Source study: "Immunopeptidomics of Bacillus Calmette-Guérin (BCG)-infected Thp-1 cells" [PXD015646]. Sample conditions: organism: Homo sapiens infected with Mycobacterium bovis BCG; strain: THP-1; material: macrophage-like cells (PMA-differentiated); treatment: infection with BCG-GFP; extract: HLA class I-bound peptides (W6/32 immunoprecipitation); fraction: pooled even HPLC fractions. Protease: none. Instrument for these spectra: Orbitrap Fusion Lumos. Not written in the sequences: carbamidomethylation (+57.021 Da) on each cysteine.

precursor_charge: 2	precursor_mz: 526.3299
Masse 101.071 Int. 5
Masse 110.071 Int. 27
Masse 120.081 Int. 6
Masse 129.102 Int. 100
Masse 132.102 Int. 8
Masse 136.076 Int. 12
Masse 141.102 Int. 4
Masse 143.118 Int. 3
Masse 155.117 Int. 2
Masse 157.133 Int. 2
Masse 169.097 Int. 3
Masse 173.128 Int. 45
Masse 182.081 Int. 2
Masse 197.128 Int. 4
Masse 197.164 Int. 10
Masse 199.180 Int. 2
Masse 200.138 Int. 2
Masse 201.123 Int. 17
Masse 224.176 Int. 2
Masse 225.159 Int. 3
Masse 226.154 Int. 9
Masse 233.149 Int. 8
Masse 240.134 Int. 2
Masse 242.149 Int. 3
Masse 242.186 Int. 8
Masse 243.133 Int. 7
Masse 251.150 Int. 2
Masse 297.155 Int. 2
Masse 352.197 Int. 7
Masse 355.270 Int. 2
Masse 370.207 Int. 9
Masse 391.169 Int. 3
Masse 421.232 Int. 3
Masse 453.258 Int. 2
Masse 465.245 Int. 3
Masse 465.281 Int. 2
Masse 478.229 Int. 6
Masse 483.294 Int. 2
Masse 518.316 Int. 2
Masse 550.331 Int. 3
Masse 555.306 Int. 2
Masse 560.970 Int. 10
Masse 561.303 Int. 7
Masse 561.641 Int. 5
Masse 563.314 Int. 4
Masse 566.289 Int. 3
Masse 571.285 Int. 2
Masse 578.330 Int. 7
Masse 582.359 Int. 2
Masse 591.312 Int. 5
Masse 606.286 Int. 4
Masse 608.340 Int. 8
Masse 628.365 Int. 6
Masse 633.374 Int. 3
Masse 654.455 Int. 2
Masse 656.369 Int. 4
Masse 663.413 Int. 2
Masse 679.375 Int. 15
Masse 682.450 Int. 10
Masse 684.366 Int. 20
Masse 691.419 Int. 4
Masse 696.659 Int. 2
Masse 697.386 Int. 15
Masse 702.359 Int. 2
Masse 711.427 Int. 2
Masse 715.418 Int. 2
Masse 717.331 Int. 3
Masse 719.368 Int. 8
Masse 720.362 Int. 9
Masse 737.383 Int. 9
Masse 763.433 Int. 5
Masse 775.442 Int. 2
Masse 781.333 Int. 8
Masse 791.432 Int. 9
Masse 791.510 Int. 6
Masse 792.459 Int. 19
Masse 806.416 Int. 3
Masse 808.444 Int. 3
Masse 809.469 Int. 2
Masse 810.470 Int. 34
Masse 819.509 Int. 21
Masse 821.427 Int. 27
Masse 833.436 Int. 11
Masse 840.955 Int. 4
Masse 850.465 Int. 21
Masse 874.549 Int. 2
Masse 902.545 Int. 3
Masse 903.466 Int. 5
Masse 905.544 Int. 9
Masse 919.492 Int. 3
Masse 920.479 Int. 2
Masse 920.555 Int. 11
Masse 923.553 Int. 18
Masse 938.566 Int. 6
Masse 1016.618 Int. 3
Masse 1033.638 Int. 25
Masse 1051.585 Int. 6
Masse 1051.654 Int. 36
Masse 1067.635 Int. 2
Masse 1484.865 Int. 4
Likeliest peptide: KLLFAVFTL
Confidence in the match: 95%
PTMs: none
Elemental formula: C54H86N10O11
Precursor error: -2.4 ppm
Intensity explained: 28%
Bonds covered: 6 of 8
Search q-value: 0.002
Residues the ladder does not order: A5-F7
What each peak is:
1051.654  p
810.470  y7
819.509  b7
792.459  y7-H2O
923.553  y8
697.386  y6
679.375  y6-H2O
920.555  b8
905.544  y8-H2O
132.102  y1
242.186  b2
233.149  y2
120.081  F immonium
791.510  a7
550.331  y5
465.245  FAVF internal
225.159  b2-NH3
902.545  b8-H2O
224.176  b2-H2O
355.270  b3